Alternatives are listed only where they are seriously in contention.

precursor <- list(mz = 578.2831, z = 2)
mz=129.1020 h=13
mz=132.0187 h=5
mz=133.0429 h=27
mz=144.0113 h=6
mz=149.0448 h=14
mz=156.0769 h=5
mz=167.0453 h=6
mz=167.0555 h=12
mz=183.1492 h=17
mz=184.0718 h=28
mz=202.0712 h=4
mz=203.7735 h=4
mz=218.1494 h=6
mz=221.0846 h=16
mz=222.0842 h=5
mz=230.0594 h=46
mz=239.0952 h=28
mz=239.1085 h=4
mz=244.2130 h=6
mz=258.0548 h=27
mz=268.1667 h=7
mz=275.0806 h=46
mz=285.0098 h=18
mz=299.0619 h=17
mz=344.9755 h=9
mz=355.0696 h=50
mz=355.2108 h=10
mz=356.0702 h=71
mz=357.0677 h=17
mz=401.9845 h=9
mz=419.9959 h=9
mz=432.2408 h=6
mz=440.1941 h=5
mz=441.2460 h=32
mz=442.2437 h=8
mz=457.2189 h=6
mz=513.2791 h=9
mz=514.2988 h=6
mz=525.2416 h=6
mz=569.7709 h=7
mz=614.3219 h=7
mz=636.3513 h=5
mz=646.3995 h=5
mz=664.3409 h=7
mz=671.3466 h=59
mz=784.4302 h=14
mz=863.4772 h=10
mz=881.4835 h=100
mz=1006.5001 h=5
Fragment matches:
* 218.1494 = y2 +AK
* 355.2108 = y3 +H
* 442.2437 = y4 +S
* 513.2791 = y5 +A
* 614.3219 = y6 +T
* 671.3466 = y7 +G
* 784.4302 = y8 +L
* 881.4835 = y9 +P
* 441.2460 = y9²⁺
* 275.0806 = b2 +C(+57.02)N
* 129.1020 = y1-H2O
* 863.4772 = y9-H2O
* 432.2408 = y9-H2O²⁺
* 258.0548 = b2-NH3
* 133.0429 = a1
* 569.7709 = precursor-NH3²⁺
* 268.1667 = PLG internal
Top candidate: C(+57.02)NPLGTASHAK (confidence 0.99)
Mods: carbamidomethylation on C1
Monoisotopic mass: 1154.5502 Da
Precursor error: +1.2 ppm
Intensity explained: 46%
Bonds covered: 8 of 10
Protein: 40S ribosomal protein S23, putative (EHI_020310, C4M5B7)
Protein positions: 36-46
Measured neutral mass: 1154.552 Da
Order not fixed by the main ion series: C1-N2, A10-K11

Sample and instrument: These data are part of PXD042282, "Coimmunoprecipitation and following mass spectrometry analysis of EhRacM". The sample was obtained from Entamoeba histolytica HM-1:IMSS. Conditions of this sample: strain: HM-1:IMSS; material: trophozoites; genotype: HA-EhRacM overexpression; treatment: DSP crosslinking; medium: BIS medium; extract: anti-HA co-immunoprecipitation eluate. The sample was digested using trypsin. These spectra were measured on Orbitrap Fusion Lumos.